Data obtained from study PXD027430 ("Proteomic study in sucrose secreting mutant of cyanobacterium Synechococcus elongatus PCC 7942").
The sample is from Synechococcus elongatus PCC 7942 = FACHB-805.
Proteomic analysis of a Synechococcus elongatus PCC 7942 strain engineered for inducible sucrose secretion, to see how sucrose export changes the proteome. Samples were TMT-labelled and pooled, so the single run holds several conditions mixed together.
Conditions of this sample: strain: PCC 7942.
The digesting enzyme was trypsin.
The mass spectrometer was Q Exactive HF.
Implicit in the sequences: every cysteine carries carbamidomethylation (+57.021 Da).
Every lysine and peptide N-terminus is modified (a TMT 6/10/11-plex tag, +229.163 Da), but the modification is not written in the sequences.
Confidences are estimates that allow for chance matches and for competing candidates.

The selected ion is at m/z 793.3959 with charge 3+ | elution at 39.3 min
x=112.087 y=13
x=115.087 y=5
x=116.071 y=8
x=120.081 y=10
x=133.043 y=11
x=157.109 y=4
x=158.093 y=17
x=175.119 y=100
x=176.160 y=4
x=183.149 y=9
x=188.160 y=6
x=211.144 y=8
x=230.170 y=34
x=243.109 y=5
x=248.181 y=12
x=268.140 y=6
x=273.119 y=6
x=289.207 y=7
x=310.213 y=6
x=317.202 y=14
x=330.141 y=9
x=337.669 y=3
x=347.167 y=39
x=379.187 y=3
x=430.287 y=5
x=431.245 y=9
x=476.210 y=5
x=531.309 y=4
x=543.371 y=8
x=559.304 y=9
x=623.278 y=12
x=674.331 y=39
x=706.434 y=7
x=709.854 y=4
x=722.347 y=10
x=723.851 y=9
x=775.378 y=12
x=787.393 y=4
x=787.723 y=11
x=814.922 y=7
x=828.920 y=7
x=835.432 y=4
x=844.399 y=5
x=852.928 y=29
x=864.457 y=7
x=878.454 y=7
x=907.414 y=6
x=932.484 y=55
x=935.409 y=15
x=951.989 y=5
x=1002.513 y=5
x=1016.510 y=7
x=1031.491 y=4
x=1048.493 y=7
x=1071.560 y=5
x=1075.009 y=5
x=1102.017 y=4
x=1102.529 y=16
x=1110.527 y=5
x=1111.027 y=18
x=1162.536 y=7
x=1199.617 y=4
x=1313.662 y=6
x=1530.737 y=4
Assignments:
* 175.12 = y1 +R
* 347.17 = y3 +GD
* 476.21 = y4 +E
* 623.28 = y5 +F
* 722.35 = y6 +V
* 835.43 = y7 +I
* 932.48 = y8 +P
* 852.93 = y14²⁺
* 1031.49 = y17²⁺ +NQD
* 317.20 = b1 +S
* 431.25 = b2 +N
* 559.30 = b3 +Q
* 674.33 = b4 +D
* 775.38 = b5 +T
* 935.41 = b6 +C
* 1048.49 = b7 +L
* 1162.54 = b8 +N
* 723.85 = b10²⁺ +QR
* 828.92 = b12²⁺ +PI
* 878.45 = b13²⁺ +V
* 951.99 = b14²⁺ +F
* 1016.51 = b15²⁺ +E
* 1102.53 = b17²⁺ +GD
* 157.11 = y1-H2O
* 158.09 = y1-NH3
* 273.12 = y2-NH3
* 330.14 = y3-NH3
* 1071.56 = y9-NH3
* 1199.62 = y10-NH3
* 1313.66 = y11-NH3
* 289.21 = a1
* 531.31 = a3
* 907.41 = a6
* 787.39 = prec-H2O³⁺
* 787.72 = prec-NH3³⁺
* 183.15 = int PI-CO
* 211.14 = int PI
* 243.11 = int NQ
* 310.21 = int PIV
* 112.09 = imm(R-NH3)
* 120.08 = imm(F)
* 133.04 = imm(C(cam))
* 230.17 = tag ion
ID: SNQDTCLNQRPIVFEGDR [99%]
Modifications: only the fixed ones
Theoretical neutral mass: 2377.1647 Da
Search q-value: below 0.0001